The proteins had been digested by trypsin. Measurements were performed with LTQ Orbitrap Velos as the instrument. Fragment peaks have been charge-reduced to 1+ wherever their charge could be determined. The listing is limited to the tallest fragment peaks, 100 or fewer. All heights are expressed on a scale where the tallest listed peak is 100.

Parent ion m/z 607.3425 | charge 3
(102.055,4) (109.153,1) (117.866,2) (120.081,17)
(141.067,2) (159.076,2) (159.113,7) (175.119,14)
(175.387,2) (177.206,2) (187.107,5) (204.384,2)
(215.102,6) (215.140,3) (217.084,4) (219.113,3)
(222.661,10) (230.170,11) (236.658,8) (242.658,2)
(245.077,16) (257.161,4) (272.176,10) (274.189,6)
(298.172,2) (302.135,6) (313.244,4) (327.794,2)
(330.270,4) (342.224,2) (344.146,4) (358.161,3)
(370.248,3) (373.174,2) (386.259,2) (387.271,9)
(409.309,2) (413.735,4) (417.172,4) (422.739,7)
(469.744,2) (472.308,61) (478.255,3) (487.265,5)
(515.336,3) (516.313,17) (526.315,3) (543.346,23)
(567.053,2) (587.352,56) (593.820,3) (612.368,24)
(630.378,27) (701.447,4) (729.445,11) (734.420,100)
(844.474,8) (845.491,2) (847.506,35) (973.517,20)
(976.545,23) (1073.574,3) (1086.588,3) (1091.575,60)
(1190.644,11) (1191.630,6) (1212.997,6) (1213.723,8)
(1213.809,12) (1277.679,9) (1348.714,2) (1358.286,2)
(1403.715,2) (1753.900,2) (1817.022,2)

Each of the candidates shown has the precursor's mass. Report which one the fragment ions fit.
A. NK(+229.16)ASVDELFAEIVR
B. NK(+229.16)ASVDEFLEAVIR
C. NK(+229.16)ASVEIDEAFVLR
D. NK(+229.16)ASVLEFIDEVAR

(A)
Count of matched b and y ions: 22 for A, 19 for B, 14 for C and 11 for D.

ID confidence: near certain
Explained peaks: 734.42 y6 | 472.31 b2 | 1091.58 y9 | 587.35 y5 | 847.51 y7 | 630.38 b4 | 612.37 b4-H2O | 543.35 b3 | 976.55 y8 | 973.52 b7 | 120.08 imm F | 516.31 y4 | 245.08 internal DE | 175.12 y1 | 1190.64 y10 | 729.45 b5 | 230.17 cleaved tag | 272.18 b3++ | 387.27 y3 | 1277.68 y11 | 844.47 b6 | 236.66 b2++ | 422.74 b6++ | 159.11 internal SV-CO | 302.14 internal SVD | 215.10 internal VD | 274.19 y2 | 487.27 b7++ | 187.11 internal SV | 217.08 internal DE-CO | 102.06 imm E | 257.16 y2-NH3 | 344.15 internal VDE | 701.45 a5 | 413.74 b6-H2O++ | 358.16 internal DEL | 219.11 internal FA | 526.32 b3-NH3 | 478.26 b7-H2O++ | 370.25 y3-NH3 | 1348.71 y12 | 159.08 internal AS | 373.17 internal ASVD | 141.07 internal AS-H2O